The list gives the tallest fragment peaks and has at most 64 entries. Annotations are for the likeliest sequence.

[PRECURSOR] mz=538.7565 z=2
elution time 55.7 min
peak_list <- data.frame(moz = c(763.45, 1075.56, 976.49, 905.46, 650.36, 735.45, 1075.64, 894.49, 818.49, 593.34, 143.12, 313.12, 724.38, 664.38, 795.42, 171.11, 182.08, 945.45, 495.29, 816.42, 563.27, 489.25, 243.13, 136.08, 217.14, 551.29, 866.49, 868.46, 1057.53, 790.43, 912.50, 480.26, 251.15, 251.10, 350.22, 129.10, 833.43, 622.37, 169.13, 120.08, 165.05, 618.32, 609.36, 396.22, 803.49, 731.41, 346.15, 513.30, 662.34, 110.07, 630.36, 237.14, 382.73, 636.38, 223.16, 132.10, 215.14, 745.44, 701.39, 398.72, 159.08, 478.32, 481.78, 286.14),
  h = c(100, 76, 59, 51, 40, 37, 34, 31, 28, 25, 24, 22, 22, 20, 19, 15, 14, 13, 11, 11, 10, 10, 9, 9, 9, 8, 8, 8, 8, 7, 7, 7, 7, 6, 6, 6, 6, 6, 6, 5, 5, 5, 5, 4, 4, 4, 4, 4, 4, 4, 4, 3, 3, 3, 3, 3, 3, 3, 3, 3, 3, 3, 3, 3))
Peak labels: y1+ +L 132.10, y5+ 630.36, y6+ +A 701.39, y7+ +D 816.42
Call: MEDAIDNRL
Estimated probability: 90%
PTMs: none | Molecular formula: C43H73N13O17S | Precursor error: +1.5 ppm | Intensity explained: 2% | Source protein: Syntaxin-binding protein 3 (STXBP3, O00186) | Neutral mass: 1075.498 Da
Probable co-eluting peptide: VADKVHLMY/2 at m/z 538.28, with b2+ 171.11, y1+ 182.08, b3+ 286.14, y2+ 313.12, b5+ 513.30, y4+ 563.27, b6+ 650.36, y5+ 662.34, b7+ 763.45, y6+ 790.43, b8+ 894.49, y7+ 905.46, y8+ 976.49

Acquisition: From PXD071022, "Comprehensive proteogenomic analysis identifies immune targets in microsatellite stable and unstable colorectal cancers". organism=Homo sapiens. Recorded for this sample: material: primary tumor tissue (colon); clinical group: colorectal adenocarcinoma; extract: HLA class I peptides (W6/32 immunoprecipitation). Enzyme field: none; sample not digested. Note that the instrument was Orbitrap Ascend.